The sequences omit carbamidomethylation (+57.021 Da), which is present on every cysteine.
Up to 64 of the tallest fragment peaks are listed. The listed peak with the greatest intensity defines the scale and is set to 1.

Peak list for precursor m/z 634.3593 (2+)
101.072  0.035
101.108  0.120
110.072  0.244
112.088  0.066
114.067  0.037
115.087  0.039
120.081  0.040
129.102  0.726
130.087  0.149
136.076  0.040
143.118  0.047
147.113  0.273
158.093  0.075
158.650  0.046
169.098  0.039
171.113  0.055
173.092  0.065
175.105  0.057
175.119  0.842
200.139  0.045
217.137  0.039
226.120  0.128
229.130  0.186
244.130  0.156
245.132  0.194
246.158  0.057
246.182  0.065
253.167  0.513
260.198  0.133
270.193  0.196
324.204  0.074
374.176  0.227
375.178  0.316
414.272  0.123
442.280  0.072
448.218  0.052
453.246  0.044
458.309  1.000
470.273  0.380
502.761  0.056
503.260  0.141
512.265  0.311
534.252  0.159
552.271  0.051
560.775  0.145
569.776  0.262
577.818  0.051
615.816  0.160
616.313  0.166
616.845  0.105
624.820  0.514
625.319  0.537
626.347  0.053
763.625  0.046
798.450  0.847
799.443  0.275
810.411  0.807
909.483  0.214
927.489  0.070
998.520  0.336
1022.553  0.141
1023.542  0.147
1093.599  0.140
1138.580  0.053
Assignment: LRAEPAGDVLAR, 99%
Explained intensity: 49%
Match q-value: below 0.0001
Residues the ladder does not order: P5-D8
Labelled peaks:
101.072  0.035 "?"
101.108  0.120 "?"
110.072  0.244 "?"
112.088  0.066 "immonium R-NH3"
114.067  0.037 "?"
115.087  0.039 "?"
120.081  0.040 "?"
129.102  0.726 "?"
130.087  0.149 "?"
136.076  0.040 "?"
143.118  0.047 "?"
147.113  0.273 "?"
158.093  0.075 "y1-NH3"
158.650  0.046 "?"
169.098  0.039 "internal PA"
171.113  0.055 "?"
173.092  0.065 "?"
175.105  0.057 "?"
175.119  0.842 "y1"
200.139  0.045 "?"
217.137  0.039 "?"
226.120  0.128 "internal PAG"
229.130  0.186 "y2-NH3"
244.130  0.156 "?"
245.132  0.194 "?"
246.158  0.057 "y2"
246.182  0.065 "?"
253.167  0.513 "b2-NH3"
260.198  0.133 "?"
270.193  0.196 "b2"
324.204  0.074 "b3-NH3"
374.176  0.227 "?"
375.178  0.316 "?"
414.272  0.123 "?"
442.280  0.072 "a4"
448.218  0.052 "?"
453.246  0.044 "b4-NH3"
458.309  1.000 "y4"
470.273  0.380 "b4"
502.761  0.056 "?"
503.260  0.141 "?"
512.265  0.311 "?"
534.252  0.159 "?"
552.271  0.051 "?"
560.775  0.145 "?"
569.776  0.262 "?"
577.818  0.051 "y11^2"
615.816  0.160 "?"
616.313  0.166 "?"
616.845  0.105 "?"
624.820  0.514 "?"
625.319  0.537 "?"
626.347  0.053 "?"
763.625  0.046 "?"
798.450  0.847 "y8"
799.443  0.275 "?"
810.411  0.807 "b8"
909.483  0.214 "b9"
927.489  0.070 "y9"
998.520  0.336 "y10"
1022.553  0.141 "b10"
1023.542  0.147 "?"
1093.599  0.140 "b11"
1138.580  0.053 "?"

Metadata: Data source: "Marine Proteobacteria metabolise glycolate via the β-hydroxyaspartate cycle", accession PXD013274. Biological source: Paracoccus denitrificans PD1222. Experimental condition: strain: PD1222; material: cells; time: mid-exponential phase; extract: SDS lysate, tryptic peptides (SP3). The protease used was trypsin. The instrument used was Q Exactive.